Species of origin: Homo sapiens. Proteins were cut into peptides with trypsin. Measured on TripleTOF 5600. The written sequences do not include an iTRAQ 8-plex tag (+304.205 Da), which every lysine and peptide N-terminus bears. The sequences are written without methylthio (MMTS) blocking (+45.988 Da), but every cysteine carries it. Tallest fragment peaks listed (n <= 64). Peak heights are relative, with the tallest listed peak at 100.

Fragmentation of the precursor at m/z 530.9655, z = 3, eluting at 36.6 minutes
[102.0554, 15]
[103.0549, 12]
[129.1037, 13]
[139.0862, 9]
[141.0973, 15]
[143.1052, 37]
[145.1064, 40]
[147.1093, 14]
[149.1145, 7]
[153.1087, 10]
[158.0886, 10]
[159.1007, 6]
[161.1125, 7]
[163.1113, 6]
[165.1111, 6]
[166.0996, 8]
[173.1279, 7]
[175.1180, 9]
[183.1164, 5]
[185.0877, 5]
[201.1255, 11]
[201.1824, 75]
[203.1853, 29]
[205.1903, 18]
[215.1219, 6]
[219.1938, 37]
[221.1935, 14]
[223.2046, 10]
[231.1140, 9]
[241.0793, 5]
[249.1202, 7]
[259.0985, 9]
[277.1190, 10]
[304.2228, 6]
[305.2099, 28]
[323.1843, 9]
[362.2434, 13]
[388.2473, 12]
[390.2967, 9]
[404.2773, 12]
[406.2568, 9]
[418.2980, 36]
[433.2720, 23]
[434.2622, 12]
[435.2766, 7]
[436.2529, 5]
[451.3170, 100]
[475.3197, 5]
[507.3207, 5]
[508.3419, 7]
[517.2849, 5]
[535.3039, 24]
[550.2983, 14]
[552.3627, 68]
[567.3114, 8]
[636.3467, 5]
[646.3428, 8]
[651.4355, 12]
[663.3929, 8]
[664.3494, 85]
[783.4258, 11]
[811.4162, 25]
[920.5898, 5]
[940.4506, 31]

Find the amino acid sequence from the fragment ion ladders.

Neutral precursor mass: 1589.875 Da, from m/z 530.9655 at charge 3+.

y series | from C-terminus | start H2O + H+ (19.018):
y1 451.3170: +432.2992 = K(+304.21)
y2 552.3627: +101.0457 = T
y3 651.4355: +99.0728 = V
Taking the last y ion from MH+ leaves 939.45 = a stretch that the mass alone does not identify

b series, N-terminal residue first, counted from a proton (1.007):
b1 406.2568: +405.2495 = T with the terminal +304.21
b2 535.3039: +129.0471 = E
b3 664.3494: +129.0455 = E
b4 811.4162: +147.0668 = F
b5 940.4506: +129.0344 = E
MH+ minus water minus the last b ion: 632.42 = a stretch that the mass alone does not identify

This spectrum was matched to TEEFEVTK, which has a computed mass of 1589.876 Da.

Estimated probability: 99%
Identified fragments: 102.0554 [immonium E], 305.2099 [tag ion], 406.2568 [b1], 451.3170 [y1], 517.2849 [b2-H2O], 535.3039 [b2], 552.3627 [y2], 636.3467 [a3], 646.3428 [b3-H2O], 651.4355 [y3], 664.3494 [b3], 811.4162 [b4], 940.4506 [b5]